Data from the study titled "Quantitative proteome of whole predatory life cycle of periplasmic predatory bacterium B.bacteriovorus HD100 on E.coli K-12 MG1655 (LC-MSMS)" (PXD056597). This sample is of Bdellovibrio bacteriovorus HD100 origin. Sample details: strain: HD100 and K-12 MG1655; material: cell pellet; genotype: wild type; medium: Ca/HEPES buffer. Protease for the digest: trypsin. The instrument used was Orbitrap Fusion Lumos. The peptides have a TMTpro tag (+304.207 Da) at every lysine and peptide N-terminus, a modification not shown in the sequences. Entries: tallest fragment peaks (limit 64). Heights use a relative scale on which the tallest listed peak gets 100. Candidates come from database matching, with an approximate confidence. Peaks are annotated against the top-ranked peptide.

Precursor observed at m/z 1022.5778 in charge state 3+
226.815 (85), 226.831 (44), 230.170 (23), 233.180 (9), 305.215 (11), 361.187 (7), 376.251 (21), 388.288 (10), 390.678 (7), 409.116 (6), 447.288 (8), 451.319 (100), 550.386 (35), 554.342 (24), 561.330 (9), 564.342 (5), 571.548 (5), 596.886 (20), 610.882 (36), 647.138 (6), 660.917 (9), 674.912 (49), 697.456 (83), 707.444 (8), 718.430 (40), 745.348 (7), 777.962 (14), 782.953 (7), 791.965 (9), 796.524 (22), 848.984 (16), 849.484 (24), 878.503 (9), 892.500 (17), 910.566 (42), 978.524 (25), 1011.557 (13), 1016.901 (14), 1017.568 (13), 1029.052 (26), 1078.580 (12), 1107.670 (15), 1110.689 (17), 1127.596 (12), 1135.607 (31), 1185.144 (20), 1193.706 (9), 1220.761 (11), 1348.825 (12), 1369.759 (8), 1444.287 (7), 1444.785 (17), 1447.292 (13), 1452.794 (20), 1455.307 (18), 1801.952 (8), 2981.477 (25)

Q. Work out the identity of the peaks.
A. 305.215 is intact tag | 361.187 is int(NVF) | 376.251 is b1 | 447.288 is b2 | 451.319 is y1 | 550.386 is y2 | 554.342 is b5++ | 561.330 is b3 | 610.882 is b6++ | 674.912 is b7++ | 697.456 is y3 | 718.430 is b8++ | 782.953 is b9-H2O++ | 791.965 is b9++ | 796.524 is y4 | 848.984 is b10++ | 849.484 is b10++ 13C | 892.500 is b11++ | 910.566 is y5 | 978.524 is b13++ | 1016.901 is p-NH3+++ | 1029.052 is b14++ | 1078.580 is b15++ | 1107.670 is b5 | 1110.689 is y7 | 1135.607 is b16++ | 1185.144 is b17++ | 1220.761 is b6 | 1348.825 is b7 | 1369.759 is y10

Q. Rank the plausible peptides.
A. AANKNIQSFNSGDTVNVFVK
Confidence: 0.99

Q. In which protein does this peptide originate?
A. Large ribosomal subunit protein bL19 (rplS, Q6ML99), residues 15 to 34.